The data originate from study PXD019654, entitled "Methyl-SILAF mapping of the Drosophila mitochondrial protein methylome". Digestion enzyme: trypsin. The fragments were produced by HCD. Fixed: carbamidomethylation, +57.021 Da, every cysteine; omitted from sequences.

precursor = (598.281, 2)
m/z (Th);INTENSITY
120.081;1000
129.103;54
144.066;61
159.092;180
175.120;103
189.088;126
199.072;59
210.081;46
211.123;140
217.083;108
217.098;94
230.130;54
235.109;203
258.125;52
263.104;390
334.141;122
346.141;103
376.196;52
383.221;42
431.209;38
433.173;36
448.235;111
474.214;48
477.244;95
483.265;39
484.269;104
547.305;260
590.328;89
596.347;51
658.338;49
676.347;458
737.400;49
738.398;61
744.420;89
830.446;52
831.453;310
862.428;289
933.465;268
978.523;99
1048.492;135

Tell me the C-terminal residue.
R, that is, arginine.

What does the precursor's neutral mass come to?
1194.547 Da, obtained as 2 × (m/z − 1.00728).

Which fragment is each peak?
Imm-F = 120.081 | Imm-W = 159.092 | y1 = 175.120 | internal-AW-CO = 230.130 | a2 = 235.109 | internal-AW = 258.125 | b2 = 263.104 | b3 = 334.141 | y3-NH3 = 431.209 | y3 = 448.235 | y4 = 547.305 | y5-H2O = 658.338 | y5 = 676.347 | y6 = 862.428 | y7 = 933.465 | y8 = 1048.492

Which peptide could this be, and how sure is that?
FDAWEVCLR - 0.90

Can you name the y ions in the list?
y1, y3, y4, y5, y6, y7 and y8.

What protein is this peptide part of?
Ornithine aminotransferase, mitochondrial (Oat, Q9VW26), residues 380 to 388.

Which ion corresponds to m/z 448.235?
m/z: 448.235 | Ion: y3 | Description: the last 3 residues (CLR), charge 1+

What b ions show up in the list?
b2 and b3.